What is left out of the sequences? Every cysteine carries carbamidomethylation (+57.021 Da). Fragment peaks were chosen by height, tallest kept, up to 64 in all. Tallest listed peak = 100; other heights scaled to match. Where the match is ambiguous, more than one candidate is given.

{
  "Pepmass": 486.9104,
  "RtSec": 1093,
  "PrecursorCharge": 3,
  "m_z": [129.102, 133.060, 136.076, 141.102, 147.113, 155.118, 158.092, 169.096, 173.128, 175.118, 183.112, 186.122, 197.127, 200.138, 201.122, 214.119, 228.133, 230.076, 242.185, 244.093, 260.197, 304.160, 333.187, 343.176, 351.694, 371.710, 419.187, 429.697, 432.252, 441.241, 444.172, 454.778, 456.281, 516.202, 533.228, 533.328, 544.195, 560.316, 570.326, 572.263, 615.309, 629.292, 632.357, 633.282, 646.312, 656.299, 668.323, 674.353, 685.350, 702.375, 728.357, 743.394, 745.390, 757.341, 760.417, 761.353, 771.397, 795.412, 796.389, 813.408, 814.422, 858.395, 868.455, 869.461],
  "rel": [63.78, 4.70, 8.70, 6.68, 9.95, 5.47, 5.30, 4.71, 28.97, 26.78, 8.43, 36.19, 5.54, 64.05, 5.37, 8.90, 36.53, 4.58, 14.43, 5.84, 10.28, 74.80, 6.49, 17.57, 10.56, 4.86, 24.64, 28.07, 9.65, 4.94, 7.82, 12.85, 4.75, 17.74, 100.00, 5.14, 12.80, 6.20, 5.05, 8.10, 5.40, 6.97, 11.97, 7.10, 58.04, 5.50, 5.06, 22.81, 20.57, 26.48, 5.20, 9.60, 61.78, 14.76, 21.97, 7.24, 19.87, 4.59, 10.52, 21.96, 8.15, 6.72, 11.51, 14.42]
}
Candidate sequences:
#1 LKVDNDQLNDER: confident, 99%
Mass error: -1.1 ppm; Bonds covered: 9 of 11; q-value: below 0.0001; Species: Caenorhabditis elegans; Precursor neutral mass: 1457.709 Da; Stretches of unproven order: L1-K2, V3-D4
Annotation: y1 = 175.118, y2 = 304.160, y3 = 419.187, y4 = 533.228, y5 = 646.312, b2 = 242.185, b4 = 456.281, b5 = 570.326, b6 = 685.350, b6++ = 343.176, b7 = 813.408, y1-NH3 = 158.092, y4-NH3 = 516.202, y5-NH3 = 629.292, y6-NH3 = 757.341, b6-NH3 = 668.323, b7-NH3 = 796.389, int VDND = 444.172

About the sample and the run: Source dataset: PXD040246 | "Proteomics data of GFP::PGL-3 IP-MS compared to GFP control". organism=Caenorhabditis elegans. Proteolysis: trypsin. MS/MS on Orbitrap Exploris 480, fragmentation by HCD.